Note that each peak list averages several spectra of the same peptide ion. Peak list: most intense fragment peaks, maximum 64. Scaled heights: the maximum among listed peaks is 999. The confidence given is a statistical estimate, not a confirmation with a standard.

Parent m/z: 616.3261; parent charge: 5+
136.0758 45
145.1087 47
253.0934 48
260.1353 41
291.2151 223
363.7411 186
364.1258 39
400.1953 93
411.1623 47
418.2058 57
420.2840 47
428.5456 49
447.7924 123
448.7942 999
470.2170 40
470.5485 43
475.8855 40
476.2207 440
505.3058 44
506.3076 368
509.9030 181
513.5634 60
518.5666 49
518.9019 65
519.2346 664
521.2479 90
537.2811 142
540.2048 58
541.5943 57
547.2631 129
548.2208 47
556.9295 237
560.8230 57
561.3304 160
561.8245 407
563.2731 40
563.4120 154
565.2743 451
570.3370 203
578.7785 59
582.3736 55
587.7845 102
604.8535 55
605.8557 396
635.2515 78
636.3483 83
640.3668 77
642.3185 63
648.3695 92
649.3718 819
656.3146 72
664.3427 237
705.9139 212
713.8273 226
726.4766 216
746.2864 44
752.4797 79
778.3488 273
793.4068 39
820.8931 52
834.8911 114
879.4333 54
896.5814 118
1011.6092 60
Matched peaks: 291.2151 y1, 563.4120 y2, 726.4766 y3, 363.7411 y3(2+), 420.2840 y4(2+), 896.5814 y5, 448.7942 y5(2+), 1011.6092 y6, 506.3076 y6(2+), 570.3370 y7(2+), 605.8557 y8(2+), 649.3718 y9(2+), 705.9139 y10(2+), 518.9019 b13(3+), 561.3304 y7-18(2+), 561.8245 y7-17(2+), 640.3668 y9-18(2+), 400.1953 b3-17, 547.2631 b4-17, 578.7785 b10-17(2+), 253.0934 int. HD, 411.1623 int. GTHD, 136.0758 Imm-Y, 145.1087 cleaved tag
Assignment: [iTRAQ4plex]-NGTFVQSHGTHDELLSAQDGIYK[iTRAQ4plex]K[iTRAQ4plex] (very strong)
PTMs: an iTRAQ 4-plex tag on the N-terminus, an iTRAQ 4-plex tag on K23 and an iTRAQ 4-plex tag on K24
Calculated monoisotopic mass: 3076.5943 Da
Species: Plasmodium falciparum

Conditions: Organism: Plasmodium falciparum. These are HCD spectra.